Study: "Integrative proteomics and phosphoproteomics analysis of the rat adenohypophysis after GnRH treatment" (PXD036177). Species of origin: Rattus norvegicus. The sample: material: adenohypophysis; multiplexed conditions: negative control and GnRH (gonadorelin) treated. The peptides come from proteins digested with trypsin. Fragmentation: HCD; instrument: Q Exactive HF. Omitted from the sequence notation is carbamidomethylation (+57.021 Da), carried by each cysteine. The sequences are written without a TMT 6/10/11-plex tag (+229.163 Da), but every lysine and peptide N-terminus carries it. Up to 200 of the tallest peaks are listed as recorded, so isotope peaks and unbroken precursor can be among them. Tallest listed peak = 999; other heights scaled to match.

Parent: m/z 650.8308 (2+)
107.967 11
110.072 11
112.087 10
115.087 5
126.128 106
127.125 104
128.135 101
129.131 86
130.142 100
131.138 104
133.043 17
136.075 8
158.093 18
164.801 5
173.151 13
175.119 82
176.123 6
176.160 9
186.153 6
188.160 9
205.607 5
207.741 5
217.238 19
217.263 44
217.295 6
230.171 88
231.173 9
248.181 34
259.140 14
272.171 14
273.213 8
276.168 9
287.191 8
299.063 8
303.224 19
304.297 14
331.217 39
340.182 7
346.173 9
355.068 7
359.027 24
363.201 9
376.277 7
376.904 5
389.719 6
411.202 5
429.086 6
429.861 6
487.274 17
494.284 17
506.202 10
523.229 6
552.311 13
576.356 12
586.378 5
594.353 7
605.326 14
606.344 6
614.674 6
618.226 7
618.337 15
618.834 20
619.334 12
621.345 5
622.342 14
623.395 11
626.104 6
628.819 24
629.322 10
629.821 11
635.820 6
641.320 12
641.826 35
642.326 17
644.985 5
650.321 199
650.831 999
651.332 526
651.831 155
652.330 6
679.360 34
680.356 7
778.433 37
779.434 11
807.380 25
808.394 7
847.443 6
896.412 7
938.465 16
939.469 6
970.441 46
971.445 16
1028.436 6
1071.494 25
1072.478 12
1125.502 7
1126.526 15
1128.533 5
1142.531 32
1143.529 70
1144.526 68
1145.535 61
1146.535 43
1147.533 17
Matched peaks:
175.119  y1
276.168  y2
363.201  y3
523.229  y4
807.380  y8
970.441  y9
331.217  b1
494.284  b2
622.342  b4
679.360  b5
778.433  b6
938.465  b7
1126.526  b9
158.093  y1-NH3
259.140  y2-NH3
346.173  y3-NH3
506.202  y4-NH3
303.224  a1
641.826  precursor-H2O++
650.831  precursor++
112.087  imm. R-NH3
133.043  imm. C(cam)
136.075  imm. Y
230.171  tag ion
126.128  tag reporter
127.125  tag reporter
128.135  tag reporter
129.131  tag reporter
130.142  tag reporter
131.138  tag reporter
176.123  y1 M+1
231.173  tag ion M+1
642.326  precursor-H2O++ M+1
651.332  precursor++ M+1
651.831  precursor++ M+2
652.330  precursor++ M+3
779.434  b6 M+1
939.469  b7 M+1
971.445  y9 M+1
First choice: TYGAGVCSTR (99%)
Calculated mass: 1299.6444 Da; Precursor mass error: +2.0 ppm; Intensity explained: 73%; Bond coverage: 8 of 9; From protein: Serine palmitoyltransferase 2 (Sptlc2, Q3B7D2); Organism: Rattus norvegicus